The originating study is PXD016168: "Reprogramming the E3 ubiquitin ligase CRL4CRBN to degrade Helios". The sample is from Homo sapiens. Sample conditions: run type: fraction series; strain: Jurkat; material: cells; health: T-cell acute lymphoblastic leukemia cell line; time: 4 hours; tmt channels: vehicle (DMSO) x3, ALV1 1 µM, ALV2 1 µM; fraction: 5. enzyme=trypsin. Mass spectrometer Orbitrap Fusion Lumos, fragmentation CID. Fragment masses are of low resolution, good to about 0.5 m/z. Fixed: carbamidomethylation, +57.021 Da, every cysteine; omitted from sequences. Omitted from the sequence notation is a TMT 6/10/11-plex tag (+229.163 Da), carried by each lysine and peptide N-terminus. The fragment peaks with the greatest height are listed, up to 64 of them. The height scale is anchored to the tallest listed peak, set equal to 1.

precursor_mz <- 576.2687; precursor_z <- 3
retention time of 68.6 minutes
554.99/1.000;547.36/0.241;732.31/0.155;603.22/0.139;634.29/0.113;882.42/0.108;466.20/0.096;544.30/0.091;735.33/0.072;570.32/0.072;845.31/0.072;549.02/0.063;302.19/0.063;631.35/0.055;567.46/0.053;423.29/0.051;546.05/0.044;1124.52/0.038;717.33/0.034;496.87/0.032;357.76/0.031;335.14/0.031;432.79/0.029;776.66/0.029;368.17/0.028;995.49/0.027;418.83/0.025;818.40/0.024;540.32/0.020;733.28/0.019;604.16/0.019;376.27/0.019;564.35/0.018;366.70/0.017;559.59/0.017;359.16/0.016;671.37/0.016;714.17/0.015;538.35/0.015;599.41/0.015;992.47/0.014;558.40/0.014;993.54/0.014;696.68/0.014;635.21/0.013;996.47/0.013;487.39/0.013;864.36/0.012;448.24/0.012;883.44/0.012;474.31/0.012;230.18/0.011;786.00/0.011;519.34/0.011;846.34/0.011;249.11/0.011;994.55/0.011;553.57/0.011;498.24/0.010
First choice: AM[Oxidation]ADTFLEHMCR
ID confidence: 0.99
Elemental formula: C69[13C]4H116N19[15N]O22S3; Intensity explained: 46%; Cleavages seen: 7 of 11; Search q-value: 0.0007; Protein's organism: Homo sapiens; Stretches of unproven order: A1-D4, C11-R12
Assigned peaks: y4^2+ = 302.19, y2 = 335.14, b5^2+ = 368.17, y6^2+ = 423.29, b6-18^2+ = 432.79, y3 = 466.20, y7^2+ = 496.87, y8^2+ = 547.36, precursor-18^3+ = 570.32, y4 = 603.22, y4 isotope = 604.16, b4 = 634.29, b4 isotope = 635.21, b5-18 = 717.33, y5 = 732.31, y5 isotope = 733.28, b5 = 735.33, y6 = 845.31, y6 isotope = 846.34, b6 = 882.42, b6 isotope = 883.44, y7 = 992.47, b7 = 995.49, b7 isotope = 996.47, b8 = 1124.52